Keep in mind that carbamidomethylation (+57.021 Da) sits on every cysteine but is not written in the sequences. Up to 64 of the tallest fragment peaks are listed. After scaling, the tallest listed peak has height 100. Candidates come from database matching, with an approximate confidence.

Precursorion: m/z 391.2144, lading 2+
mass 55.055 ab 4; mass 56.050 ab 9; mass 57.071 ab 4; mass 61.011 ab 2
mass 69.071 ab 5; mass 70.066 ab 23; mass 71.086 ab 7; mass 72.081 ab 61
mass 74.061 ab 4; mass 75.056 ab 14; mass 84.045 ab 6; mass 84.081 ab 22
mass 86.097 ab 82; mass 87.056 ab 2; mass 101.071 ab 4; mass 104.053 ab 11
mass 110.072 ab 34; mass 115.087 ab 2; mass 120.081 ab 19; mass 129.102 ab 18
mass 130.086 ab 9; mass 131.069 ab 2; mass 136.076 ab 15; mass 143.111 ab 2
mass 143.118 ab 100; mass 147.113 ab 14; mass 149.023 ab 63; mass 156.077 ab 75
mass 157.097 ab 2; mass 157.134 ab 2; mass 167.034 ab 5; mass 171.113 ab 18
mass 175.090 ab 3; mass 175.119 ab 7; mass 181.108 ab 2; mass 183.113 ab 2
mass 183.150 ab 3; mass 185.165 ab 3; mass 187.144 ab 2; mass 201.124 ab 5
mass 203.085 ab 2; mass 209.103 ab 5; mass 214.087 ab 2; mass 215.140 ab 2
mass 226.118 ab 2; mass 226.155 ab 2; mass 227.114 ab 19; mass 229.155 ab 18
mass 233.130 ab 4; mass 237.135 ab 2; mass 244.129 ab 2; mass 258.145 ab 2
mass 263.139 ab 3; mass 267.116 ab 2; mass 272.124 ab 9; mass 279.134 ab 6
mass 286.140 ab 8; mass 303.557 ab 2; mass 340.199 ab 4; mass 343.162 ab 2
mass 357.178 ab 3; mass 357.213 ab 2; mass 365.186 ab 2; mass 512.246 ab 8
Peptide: GIVGDLAH [95%]
Modified residues: none; Elemental formula: C34H56N10O11; Precursor error: +1.6 ppm; Bond coverage: 5 of 7; Neutral mass: 780.414 Da; Order not fixed by the main ion series: G1-I2, G4-D5
Fragment matches: {"72.081": "immonium V", "86.097": "immonium L/I", "110.072": "immonium H", "129.102": "internal-VG-CO", "143.118": "a(2)", "156.077": "y(1)", "157.097": "internal-VG", "171.113": "b(2)", "209.103": "y(2)-H2O", "227.114": "y(2)", "272.124": "internal-VGD", "286.140": "internal-GDL", "340.199": "y(3)", "357.178": "internal-GDLA", "512.246": "y(5)"}

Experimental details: Taxon: Staphylococcus aureus. Recorded for this sample: strain: SA191REV (sequence type 239); material: cells; medium: LB. Enzyme: trypsin. The mass spectrometer used for acquisition was Q Exactive HF.